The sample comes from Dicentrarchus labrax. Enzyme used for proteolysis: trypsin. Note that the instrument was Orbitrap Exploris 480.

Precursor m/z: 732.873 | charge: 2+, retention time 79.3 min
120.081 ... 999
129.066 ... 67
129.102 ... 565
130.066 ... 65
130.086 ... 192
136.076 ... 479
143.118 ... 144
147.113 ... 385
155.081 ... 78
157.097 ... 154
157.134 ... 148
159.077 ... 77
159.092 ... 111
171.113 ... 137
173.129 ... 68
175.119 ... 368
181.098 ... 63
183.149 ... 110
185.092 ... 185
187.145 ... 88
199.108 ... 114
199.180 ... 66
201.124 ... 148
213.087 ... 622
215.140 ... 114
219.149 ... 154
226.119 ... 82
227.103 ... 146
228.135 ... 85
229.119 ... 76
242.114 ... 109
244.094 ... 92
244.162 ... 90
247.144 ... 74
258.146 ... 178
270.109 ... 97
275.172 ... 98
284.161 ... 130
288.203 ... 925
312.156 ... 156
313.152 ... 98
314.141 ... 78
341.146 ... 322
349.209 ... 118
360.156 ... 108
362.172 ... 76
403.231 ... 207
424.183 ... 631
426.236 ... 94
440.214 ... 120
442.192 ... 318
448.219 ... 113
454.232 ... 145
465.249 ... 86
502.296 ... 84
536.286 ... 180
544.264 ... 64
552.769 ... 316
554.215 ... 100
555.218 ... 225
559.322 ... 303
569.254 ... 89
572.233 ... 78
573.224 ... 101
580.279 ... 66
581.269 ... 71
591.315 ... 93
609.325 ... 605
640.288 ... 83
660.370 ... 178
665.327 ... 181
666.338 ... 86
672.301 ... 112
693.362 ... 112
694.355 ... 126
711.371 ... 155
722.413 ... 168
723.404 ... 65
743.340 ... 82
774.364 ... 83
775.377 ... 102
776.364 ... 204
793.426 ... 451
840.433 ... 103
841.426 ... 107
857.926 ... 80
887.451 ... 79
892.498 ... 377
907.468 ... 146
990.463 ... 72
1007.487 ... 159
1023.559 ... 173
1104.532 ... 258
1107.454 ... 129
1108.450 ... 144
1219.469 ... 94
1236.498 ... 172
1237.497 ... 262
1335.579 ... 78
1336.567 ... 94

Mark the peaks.
147.113 = y1 +K | 349.209 = y3 +TT | 609.325 = y5 +PY | 722.413 = y6 +L | 1023.559 = y9 +MVA | 270.109 = b3 +(pyro)-QAS | 341.146 = b4 +A | 442.192 = b5 +T | 672.301 = b7 +MV | 743.340 = b8 +A | 129.102 = y1-H2O | 130.086 = y1-NH3 | 591.315 = y5-H2O | 424.183 = b5-H2O | 555.218 = b6-H2O | 155.081 = a2 | 242.114 = a3 | 313.152 = a4 | 362.172 = internal PYT | 136.076 = imm Y

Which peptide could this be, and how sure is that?
(pyro)-QASATMVALPYTTK
Conf.: firm

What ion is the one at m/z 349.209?
The peak at m/z 349.209 comes from y3, that is, the last 3 residues (TTK), charge 1+.

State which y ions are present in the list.
y1, y3, y5, y6 and y9.